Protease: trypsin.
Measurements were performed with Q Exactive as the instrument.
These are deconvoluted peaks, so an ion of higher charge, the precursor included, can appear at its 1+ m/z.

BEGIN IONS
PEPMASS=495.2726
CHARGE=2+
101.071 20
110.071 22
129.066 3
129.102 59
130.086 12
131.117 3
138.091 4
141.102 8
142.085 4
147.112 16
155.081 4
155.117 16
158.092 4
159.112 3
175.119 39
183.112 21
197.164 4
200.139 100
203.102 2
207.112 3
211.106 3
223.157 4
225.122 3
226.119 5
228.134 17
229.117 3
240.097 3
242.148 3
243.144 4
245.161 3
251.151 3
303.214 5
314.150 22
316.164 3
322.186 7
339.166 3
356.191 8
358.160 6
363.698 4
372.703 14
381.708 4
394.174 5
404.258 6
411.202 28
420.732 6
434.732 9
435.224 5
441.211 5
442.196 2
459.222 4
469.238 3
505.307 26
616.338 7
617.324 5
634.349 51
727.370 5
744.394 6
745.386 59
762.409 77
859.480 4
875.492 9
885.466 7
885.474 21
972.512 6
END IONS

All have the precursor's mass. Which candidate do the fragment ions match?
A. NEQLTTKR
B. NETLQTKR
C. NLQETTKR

C: NLQETTKR. Looking at matched b and y ions, we get 5 for A, 4 for B and 10 for C.

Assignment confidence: 99%
Peaks accounted for:
101.07  imm. Q
158.09  y_1-NH3
175.12  y_1
200.14  a_2
203.10  int(TT)
211.11  b_2-NH3
228.13  b_2
242.15  int(LQ)
303.21  y_2
339.17  b_3-NH3
356.19  b_3
372.70  y_6-H2O²⁺
381.71  y_6²⁺
404.26  y_3
505.31  y_4
616.34  y_5-H2O
617.32  y_5-NH3
634.35  y_5
744.39  y_6-H2O
745.39  y_6-NH3
762.41  y_6
875.49  y_7